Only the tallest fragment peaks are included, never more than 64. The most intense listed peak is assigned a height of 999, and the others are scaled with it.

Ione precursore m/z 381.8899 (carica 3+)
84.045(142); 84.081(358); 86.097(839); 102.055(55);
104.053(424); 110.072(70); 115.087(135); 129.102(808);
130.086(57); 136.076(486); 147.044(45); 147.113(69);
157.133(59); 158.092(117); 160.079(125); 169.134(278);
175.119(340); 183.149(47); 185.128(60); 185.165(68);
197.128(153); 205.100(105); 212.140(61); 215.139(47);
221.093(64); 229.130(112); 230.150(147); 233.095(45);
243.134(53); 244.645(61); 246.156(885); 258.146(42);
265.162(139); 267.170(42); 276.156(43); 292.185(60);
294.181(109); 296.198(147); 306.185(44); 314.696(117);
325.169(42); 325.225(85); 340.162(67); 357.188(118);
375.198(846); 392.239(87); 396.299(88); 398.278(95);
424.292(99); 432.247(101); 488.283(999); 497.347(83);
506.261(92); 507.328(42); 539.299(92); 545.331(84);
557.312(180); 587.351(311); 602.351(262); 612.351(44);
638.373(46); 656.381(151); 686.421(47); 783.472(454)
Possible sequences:
- MTKPVVIEAR, secure, 99%
Modified residues: none; Formula: C50H90N14O14S; Calculated mass: 1142.6482 Da; Error: -0.3 ppm; Intensity explained: 69%; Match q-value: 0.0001; Precursor neutral mass: 1142.648 Da; Order taken from the database: M1-T2
Peak labels:
84.045(142) Imm-E-H2O; 84.081(358) Imm-K-NH3; 86.097(839) Imm-L/I; 102.055(55) Imm-E;
104.053(424) Imm-M; 110.072(70) ?; 115.087(135) ?; 129.102(808) ?;
130.086(57) ?; 136.076(486) ?; 147.044(45) ?; 147.113(69) ?;
157.133(59) ?; 158.092(117) y1-NH3; 160.079(125) ?; 169.134(278) internal-PV-CO;
175.119(340) y1; 183.149(47) ?; 185.128(60) ?; 185.165(68) ?;
197.128(153) internal-PV; 205.100(105) a2; 212.140(61) internal-TK-H2O; 215.139(47) internal-IE-CO;
221.093(64) ?; 229.130(112) y2-NH3; 230.150(147) internal-TK; 233.095(45) b2;
243.134(53) internal-IE; 244.645(61) y4²⁺; 246.156(885) y2; 258.146(42) ?;
265.162(139) ?; 267.170(42) ?; 276.156(43) ?; 292.185(60) ?;
294.181(109) y5²⁺; 296.198(147) internal-PVV; 306.185(44) ?; 314.696(117) ?;
325.169(42) ?; 325.225(85) internal-KPV; 340.162(67) ?; 357.188(118) y3-H2O;
375.198(846) y3; 392.239(87) y7²⁺; 396.299(88) ?; 398.278(95) ?;
424.292(99) internal-KPVV; 432.247(101) ?; 488.283(999) y4; 497.347(83) ?;
506.261(92) ?; 507.328(42) ?; 539.299(92) b5-H2O; 545.331(84) ?;
557.312(180) b5; 587.351(311) y5; 602.351(262) ?; 612.351(44) ?;
638.373(46) b6-H2O; 656.381(151) b6; 686.421(47) y6; 783.472(454) y7

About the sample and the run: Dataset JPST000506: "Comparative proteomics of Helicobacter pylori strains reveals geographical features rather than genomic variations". Recorded for this sample: organism: Helicobacter pylori. Proteins were digested with trypsin.